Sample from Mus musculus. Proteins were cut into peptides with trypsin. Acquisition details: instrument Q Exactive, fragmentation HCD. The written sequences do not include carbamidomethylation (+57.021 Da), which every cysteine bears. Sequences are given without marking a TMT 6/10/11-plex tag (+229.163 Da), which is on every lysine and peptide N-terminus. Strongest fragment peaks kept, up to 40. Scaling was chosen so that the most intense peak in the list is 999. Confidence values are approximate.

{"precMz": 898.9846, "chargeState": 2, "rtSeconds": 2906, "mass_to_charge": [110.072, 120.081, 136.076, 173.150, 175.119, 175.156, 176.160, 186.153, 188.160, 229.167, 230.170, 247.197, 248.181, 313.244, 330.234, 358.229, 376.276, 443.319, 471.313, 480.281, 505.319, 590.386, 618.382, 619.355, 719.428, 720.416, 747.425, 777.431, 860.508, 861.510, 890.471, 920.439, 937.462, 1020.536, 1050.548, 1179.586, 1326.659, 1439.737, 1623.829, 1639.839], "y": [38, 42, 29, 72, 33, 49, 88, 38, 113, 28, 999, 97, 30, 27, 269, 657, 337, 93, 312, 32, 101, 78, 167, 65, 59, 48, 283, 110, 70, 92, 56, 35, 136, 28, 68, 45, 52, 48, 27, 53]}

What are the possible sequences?
QLFELCGTNEK
Assignment confidence: 0.99
Not ruled out: n/a

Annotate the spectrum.
230.17,tag ion
358.23,b1
376.28,y1
471.31,b2
747.43,b4
330.23,a1
618.38,b3
937.46,y6
777.43,y5
505.32,y2
443.32,a2
590.39,a3
860.51,b5
1050.55,y7
719.43,a4
890.47,precursor-NH3 2+
1326.66,y9
720.42,y4
1439.74,y10
1179.59,y8
120.08,imm(F)
920.44,y6-NH3
1020.54,b6

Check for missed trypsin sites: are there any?
It has none.

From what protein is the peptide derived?
E3 ubiquitin-protein ligase RNF213 (Rnf213, E9Q555), residues 1036 to 1046.